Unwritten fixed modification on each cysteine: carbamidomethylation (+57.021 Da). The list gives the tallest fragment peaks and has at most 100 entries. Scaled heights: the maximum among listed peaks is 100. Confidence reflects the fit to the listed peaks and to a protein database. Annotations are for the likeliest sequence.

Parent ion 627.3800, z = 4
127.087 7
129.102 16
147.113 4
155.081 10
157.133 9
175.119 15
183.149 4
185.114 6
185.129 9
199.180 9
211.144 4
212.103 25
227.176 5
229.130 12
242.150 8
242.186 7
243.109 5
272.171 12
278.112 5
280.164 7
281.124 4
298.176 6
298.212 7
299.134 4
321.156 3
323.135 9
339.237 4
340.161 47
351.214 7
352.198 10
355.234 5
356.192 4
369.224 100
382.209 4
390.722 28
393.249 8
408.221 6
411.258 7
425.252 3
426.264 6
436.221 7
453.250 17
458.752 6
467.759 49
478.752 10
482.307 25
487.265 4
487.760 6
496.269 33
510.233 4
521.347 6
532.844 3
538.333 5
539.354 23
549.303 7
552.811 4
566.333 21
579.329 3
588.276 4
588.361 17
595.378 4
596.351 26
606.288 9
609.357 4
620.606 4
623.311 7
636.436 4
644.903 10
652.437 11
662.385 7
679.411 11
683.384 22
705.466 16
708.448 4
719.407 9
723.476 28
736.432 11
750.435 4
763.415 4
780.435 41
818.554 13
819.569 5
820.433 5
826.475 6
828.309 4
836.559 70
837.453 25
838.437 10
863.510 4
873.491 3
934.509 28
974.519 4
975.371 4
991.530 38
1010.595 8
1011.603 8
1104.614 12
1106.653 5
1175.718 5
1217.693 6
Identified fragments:
  127.09 GP-CO internal
  155.08 GP internal
  157.13 a2
  175.12 y1
  183.15 PL-CO internal
  185.11 y3²⁺
  185.13 b2
  199.18 LL-CO internal
  211.14 PL internal
  212.10 PN internal
  227.18 LL internal
  242.15 QL internal
  242.19 LK internal
  243.11 NQ internal
  272.17 y2
  280.16 PLS-H2O internal
  281.12 PSN-H2O internal
  298.18 PLS internal
  298.21 b3
  299.13 PSN internal
  339.24 LKP internal
  340.16 PNQ internal
  351.21 y3-H2O
  352.20 y3-NH3
  355.23 QLL internal
  356.19 NQL internal
  369.22 y3
  382.21 y7-NH3²⁺
  390.72 y7²⁺
  411.26 PLSI internal
  458.75 y9-H2O²⁺
  467.76 y9²⁺
  482.31 y4
  487.27 y10-H2O²⁺
  487.76 y10-NH3²⁺
  496.27 y10²⁺
  552.81 y11²⁺
  566.33 PNQLL internal
  579.33 y5-NH3
  588.36 b11²⁺
  596.35 y5
  609.36 y12²⁺
  644.90 b12²⁺
  679.41 PNQLLL internal
  683.38 y6
  705.47 b7-H2O
  723.48 b7
  763.42 y7-NH3
  780.44 y7
  818.55 b8-H2O
  820.43 y8-NH3
  836.56 b8
  837.45 y8
  934.51 y9
  991.53 y10
  1104.61 y11
  1175.72 b11
  1217.69 y12
Best candidate: ALLKPLSIPNQLLLGPGPSNLPPR picked at isotope +1
Confidence: highly likely
Theoretical neutral mass: 2504.4843 Da
Bond coverage: 17 of 23
Protein: Alanine--glyoxylate aminotransferase (AGXT, P21549)
Protein positions: 13-36
Species: Homo sapiens
Measured neutral mass: 2505.491 Da (M+1 peak)

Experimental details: The sample was sourced from Homo sapiens. Protease for the digest: trypsin. Note that fragmentation was by HCD.